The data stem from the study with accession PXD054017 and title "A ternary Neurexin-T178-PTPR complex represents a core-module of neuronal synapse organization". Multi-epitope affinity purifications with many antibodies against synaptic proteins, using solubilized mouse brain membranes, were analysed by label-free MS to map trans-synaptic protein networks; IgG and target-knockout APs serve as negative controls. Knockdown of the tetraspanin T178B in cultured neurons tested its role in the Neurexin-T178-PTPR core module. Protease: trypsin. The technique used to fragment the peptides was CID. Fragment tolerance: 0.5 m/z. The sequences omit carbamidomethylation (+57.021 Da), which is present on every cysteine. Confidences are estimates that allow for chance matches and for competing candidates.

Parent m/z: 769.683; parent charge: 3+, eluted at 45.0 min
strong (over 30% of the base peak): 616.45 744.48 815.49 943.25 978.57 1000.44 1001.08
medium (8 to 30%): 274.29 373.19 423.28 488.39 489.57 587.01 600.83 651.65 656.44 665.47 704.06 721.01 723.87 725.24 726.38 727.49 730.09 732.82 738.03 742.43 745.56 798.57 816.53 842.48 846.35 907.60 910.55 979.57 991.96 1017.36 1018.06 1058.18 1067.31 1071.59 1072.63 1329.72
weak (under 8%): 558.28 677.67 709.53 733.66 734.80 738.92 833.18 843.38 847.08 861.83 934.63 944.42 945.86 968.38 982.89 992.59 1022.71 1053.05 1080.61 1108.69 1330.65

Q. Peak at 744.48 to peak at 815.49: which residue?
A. The spacing of 71.01 matches alanine (A), whose residue mass is 71.04.

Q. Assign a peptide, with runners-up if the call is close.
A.
1. FCDYGKATGAEEYAQQDVVR, firm, 99%

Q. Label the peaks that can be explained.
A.
m/z 815.49: y7
m/z 744.48: y6
m/z 616.45: y5
m/z 1000.44: b9 or y18++
m/z 978.57: y8
m/z 943.25: y17++
m/z 665.47: b12++
m/z 1067.31: b19++
m/z 910.55: b16++
m/z 488.39: y4
m/z 816.53: y7 iso1
m/z 738.03: b13-H2O++
m/z 656.44: b12-H2O++
m/z 727.49: y6-NH3
m/z 600.83: b11++
m/z 1071.59: b10 or y19-H2O++
m/z 274.29: y2
m/z 1329.72: b12
m/z 979.57: y8 iso1
m/z 726.38: y6-H2O
m/z 745.56: y6 iso1
m/z 423.28: b3
m/z 798.57: y7-NH3
m/z 842.48: b7
m/z 846.35: b15++
m/z 373.19: y3 or y6++
m/z 1058.18: b19-H2O++
m/z 721.01: y19+++
m/z 558.28: a4
m/z 843.38: b7 iso1
m/z 861.83: y16++
m/z 833.18: y15++
m/z 1080.61: y19++
m/z 1330.65: b12 iso1

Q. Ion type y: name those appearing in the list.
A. y2, y4, y5, y6, y7, y8, y15, y16, y17 and y19.

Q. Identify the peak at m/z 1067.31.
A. m/z 1067.31 corresponds to b19++, i.e. the first 19 residues (FCDYGKATGAEEYAQQDVV), charge 2+.